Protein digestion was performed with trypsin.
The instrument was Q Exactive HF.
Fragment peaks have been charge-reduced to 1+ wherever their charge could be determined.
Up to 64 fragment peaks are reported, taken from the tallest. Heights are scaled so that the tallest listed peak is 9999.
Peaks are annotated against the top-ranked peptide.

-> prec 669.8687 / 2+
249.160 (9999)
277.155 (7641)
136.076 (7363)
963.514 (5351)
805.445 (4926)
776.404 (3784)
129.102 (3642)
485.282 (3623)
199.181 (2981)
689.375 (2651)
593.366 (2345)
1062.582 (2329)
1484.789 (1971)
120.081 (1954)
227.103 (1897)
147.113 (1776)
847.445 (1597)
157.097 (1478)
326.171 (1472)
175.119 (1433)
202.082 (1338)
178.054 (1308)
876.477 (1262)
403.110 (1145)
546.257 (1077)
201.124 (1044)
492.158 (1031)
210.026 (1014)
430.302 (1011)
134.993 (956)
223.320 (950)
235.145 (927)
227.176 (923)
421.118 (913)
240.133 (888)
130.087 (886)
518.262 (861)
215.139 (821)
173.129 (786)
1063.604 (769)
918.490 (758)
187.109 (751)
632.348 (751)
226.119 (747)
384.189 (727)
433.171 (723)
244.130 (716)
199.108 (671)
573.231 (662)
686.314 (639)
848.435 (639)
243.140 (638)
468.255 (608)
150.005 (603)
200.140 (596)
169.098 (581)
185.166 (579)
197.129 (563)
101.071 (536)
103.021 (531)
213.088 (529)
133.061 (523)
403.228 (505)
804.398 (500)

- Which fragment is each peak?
  y1-H2O (129.102), y1-NH3 (130.087), Imm-Y (136.076), y1 (147.113), AP internal (169.098), VS internal (187.109), IL-CO internal (199.181), PD internal (213.088), IL internal (227.176), a2 (249.160), b2 (277.155), y7++ (403.228), y4 (430.302), PDYG internal (433.171), PDYGI internal (546.257), y5 (593.366), y7 (805.445), y8 (876.477), y9 (963.514), y10 (1062.582)

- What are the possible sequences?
  1. LYVSAPDYGILK (prob. 99%)

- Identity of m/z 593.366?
  The ion y5 gives the peak at m/z 593.366; it corresponds to the last 5 residues (YGILK), charge 1+.

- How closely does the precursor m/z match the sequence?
  Error -0.2 ppm vs. calculated m/z 669.8688.